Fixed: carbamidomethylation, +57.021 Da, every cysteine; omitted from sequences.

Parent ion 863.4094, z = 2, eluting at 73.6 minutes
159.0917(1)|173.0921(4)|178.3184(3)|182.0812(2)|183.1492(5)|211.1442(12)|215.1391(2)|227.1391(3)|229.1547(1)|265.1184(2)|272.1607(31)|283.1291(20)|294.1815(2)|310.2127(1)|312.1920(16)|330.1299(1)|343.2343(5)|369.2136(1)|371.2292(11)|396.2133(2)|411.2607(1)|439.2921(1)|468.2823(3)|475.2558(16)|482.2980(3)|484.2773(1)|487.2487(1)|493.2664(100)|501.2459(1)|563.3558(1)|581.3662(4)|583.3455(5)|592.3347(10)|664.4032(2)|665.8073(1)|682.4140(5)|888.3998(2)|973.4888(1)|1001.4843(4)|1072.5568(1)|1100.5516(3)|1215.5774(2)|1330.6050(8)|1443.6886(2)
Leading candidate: SQLRDQCIVDDITY
Est. probability: 99%
Elemental formula: C72H116N20O27S | Precursor mass error: +0.2 ppm | Share of listed intensity explained: 17% | Bond coverage: 7 of 13 | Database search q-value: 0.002 | Protein: Fibronectin (FN1, P02751) | Location: 512-525 | Protein's organism: Homo sapiens | Precursor neutral mass: 1724.804 Da | Order taken from the database: S1-C7
Ion assignments:
  182.0812 y(1)
  265.1184 y(2)-H2O
  283.1291 y(2)
  396.2133 y(3)
  501.2459 b(8)^2
  665.8073 b(11)^2
  888.3998 b(7)
  973.4888 a(8)
  1001.4843 b(8)
  1072.5568 a(9)
  1100.5516 b(9)
  1215.5774 b(10)
  1330.6050 b(11)
  1443.6886 b(12)

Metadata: Sample from Homo sapiens. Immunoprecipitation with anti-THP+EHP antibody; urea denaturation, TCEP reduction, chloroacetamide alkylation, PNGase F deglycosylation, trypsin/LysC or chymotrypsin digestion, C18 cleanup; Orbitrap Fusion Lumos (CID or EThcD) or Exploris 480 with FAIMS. Experimental condition: method: Orbitrap Fusion Lumos, chymotrypsin digest, EThcD. The protease here was chymotrypsin. Note that fragmentation was by HCD.